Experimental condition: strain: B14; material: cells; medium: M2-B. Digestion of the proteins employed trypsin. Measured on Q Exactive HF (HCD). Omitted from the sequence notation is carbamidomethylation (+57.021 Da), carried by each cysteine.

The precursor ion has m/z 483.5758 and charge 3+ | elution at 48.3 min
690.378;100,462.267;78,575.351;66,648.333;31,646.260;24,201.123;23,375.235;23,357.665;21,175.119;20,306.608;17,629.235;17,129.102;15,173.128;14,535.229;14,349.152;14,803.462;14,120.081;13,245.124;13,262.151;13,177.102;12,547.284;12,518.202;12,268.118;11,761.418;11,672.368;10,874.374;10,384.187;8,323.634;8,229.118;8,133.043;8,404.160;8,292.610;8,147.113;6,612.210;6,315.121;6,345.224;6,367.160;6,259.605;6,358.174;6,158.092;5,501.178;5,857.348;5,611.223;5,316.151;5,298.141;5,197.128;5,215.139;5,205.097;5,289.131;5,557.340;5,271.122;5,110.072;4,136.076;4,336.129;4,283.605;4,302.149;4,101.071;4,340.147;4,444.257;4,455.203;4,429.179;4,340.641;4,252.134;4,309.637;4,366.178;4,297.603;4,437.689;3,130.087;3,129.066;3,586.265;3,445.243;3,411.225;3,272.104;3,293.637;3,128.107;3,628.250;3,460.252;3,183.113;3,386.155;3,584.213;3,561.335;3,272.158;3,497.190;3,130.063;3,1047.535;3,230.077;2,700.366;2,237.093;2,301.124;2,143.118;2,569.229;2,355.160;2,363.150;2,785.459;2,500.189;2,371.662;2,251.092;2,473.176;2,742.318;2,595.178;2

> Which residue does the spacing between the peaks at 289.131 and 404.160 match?
The distance between the peaks is 115.029, which fits the residue mass of aspartate (D), 115.027.

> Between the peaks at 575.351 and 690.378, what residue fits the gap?
They sit 115.027 apart, and that matches aspartate (D) (residue mass 115.027).

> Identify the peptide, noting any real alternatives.
CKDNQLDLSISR
Reliability: secure

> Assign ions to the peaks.
101.071 Q immonium, 133.043 a1, 158.092 y1-NH3, 173.128 internal LS-CO, 175.119 y1, 183.113 internal LS-H2O, 201.123 internal LS, 229.118 internal LD, 230.077 internal DN, 245.124 y2-NH3, 251.092 b4-NH3 2+, 259.605 b4 2+, 262.151 y2, 271.122 b2-H2O, 272.104 b2-NH3, 289.131 b2, 298.141 internal DLS-H2O, 315.121 b5-NH3 2+, 316.151 internal DLS, 323.634 b5 2+, 358.174 internal KDN, 371.662 b6-NH3 2+, 375.235 y3, 404.160 b3, 429.179 b7-NH3 2+, 437.689 b7 2+, 444.257 y4-H2O, 445.243 y4-NH3, 462.267 y4, 500.189 b4-H2O, 501.178 b4-NH3, 518.202 b4, 557.340 y5-H2O, 575.351 y5, 628.250 b5-H2O, 629.235 b5-NH3, 646.260 b5, 672.368 y6-H2O, 690.378 y6, 742.318 b6-NH3, 803.462 y7, 857.348 b7-NH3, 874.374 b7

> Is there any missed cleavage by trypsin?
It contains 1, located after K2.

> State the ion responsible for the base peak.
The ion at m/z 690.378 is y6, corresponding to the last 6 residues (DLSISR), charge 1+.

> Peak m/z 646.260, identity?
m/z: 646.260 | Ion: b5 | Description: the first 5 residues (CKDNQ), charge 1+

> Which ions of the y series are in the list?
y1, y2, y3, y4, y5, y6 and y7.